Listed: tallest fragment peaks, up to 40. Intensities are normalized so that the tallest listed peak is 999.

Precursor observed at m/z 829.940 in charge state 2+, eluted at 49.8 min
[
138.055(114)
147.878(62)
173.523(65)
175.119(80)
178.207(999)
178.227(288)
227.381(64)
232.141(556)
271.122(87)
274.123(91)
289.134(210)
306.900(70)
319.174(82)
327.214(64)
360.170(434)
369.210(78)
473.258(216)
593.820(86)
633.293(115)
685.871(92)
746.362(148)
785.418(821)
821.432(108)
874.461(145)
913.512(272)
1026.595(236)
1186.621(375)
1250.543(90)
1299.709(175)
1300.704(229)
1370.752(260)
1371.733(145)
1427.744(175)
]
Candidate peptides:
1. C(+57.02)KALC(+57.02)LKPELVN(+0.98)GR: low
2. C(+57.02)KALC(+57.02)LKPEIVN(+0.98)GR: low
I/L variants: identical fragment masses.
Neutral mass: 1657.865 Da
Peak identities for the first candidate:
[
138.055(114) "unknown"
147.878(62) "unknown"
173.523(65) "unknown"
175.119(80) "y1"
178.207(999) "unknown"
178.227(288) "unknown"
227.381(64) "unknown"
232.141(556) "y2"
271.122(87) "b2-H2O"
274.123(91) "LC(+57.02) internal"
289.134(210) "b2"
306.900(70) "unknown"
319.174(82) "unknown"
327.214(64) "unknown"
360.170(434) "b3"
369.210(78) "unknown"
473.258(216) "b4"
593.820(86) "y10++"
633.293(115) "b5"
685.871(92) "y12++"
746.362(148) "b6"
785.418(821) "y7"
821.432(108) "p-NH3++"
874.461(145) "b7"
913.512(272) "y8"
1026.595(236) "y9"
1186.621(375) "y10"
1250.543(90) "unknown"
1299.709(175) "y11"
1300.704(229) "y11 13C"
1370.752(260) "y12"
1371.733(145) "unknown"
1427.744(175) "b12"
]

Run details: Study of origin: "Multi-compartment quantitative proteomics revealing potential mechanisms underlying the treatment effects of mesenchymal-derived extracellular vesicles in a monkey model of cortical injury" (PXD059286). Organism: Macaca mulatta. Sample details: material: depleted plasma; health: cortical injury of primary motor cortex; time: 14 days after injury (before second infusion). The protease here was trypsin. The instrument in this experiment was Orbitrap Fusion Lumos; ions were fragmented by HCD.